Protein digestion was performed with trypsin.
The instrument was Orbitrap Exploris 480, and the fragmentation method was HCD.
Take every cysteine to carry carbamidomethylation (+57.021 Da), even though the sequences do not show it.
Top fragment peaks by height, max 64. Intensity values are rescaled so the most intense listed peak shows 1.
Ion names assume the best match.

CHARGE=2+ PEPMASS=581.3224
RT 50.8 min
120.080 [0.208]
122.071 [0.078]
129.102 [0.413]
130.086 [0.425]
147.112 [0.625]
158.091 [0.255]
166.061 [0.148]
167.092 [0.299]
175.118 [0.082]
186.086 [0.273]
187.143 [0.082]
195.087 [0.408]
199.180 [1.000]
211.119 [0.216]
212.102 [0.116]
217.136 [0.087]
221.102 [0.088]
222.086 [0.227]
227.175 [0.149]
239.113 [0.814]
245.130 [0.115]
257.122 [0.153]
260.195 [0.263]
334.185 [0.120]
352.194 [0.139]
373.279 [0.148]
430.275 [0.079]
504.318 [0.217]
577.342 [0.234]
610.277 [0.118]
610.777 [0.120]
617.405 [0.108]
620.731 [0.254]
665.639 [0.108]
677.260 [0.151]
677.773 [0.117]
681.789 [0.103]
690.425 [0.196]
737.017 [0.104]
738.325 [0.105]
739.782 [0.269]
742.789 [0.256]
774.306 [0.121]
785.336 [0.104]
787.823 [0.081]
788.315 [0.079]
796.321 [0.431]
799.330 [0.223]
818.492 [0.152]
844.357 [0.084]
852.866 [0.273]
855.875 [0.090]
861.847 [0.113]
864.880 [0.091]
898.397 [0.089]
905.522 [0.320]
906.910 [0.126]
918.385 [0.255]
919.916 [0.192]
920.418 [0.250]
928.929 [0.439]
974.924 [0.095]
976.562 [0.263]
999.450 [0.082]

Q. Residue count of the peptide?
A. Residue count: 11.

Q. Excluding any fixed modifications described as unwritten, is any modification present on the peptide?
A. Nope.

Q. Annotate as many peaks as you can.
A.
175.118: y1 +R
430.275: y4 +AAL
577.342: y5 +F
690.425: y6 +L
818.492: y7 +Q
905.522: y8 +S
976.562: y9 +A
186.086: b2 +NA
257.122: b3 +A
239.113: b3-H2O
158.091: a2
120.080: imm(F)

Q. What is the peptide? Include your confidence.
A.
1. NAASQLFAALR - 0.99